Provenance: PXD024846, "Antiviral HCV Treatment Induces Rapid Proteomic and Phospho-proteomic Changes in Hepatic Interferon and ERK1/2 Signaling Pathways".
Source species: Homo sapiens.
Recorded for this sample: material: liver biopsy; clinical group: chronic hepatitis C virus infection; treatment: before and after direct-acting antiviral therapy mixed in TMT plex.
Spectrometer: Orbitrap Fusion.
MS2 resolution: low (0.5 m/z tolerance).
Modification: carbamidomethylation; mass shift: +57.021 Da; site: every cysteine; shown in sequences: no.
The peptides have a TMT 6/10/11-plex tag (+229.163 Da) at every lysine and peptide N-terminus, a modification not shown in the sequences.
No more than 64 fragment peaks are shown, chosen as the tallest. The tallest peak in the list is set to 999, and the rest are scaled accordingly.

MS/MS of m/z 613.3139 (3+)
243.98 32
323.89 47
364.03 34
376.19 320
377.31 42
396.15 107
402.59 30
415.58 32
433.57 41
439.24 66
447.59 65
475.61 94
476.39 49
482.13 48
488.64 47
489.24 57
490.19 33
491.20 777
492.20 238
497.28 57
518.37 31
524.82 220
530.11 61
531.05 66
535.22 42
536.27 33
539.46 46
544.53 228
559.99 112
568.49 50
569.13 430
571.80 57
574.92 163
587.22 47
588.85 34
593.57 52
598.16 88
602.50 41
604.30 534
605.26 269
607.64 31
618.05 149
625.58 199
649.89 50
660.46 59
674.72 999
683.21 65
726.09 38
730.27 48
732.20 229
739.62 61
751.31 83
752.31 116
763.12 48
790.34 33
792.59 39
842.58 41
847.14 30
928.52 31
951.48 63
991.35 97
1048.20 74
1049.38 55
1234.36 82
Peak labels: y1 at 376.19 | y2 at 491.20 | y3 at 604.30 | y4 at 790.34 | y4++ at 396.15 | b4 at 730.27 | b7 at 991.35 | b8++ at 524.82 | b9 at 1234.36 | b9++ at 618.05 | b10++ at 674.72 | b11++ at 732.20 | y11-H2O++ at 752.31 | b8-H3PO4++ at 475.61 | b9-H3PO4++ at 569.13 | b10-H3PO4++ at 625.58 | y1 isotope at 377.31 | y2 isotope at 492.20 | y3 isotope at 605.26
Match: SVS[+79.9663]FGGFGWIDK (moderate, 70%); else S[+79.9663]VSFGGFGWIDK (very weak, 30%)
Protein: Rap1 GTPase-activating protein 2 (RAP1GAP2, Q684P5); Residues: 7-18; Protein's organism: Homo sapiens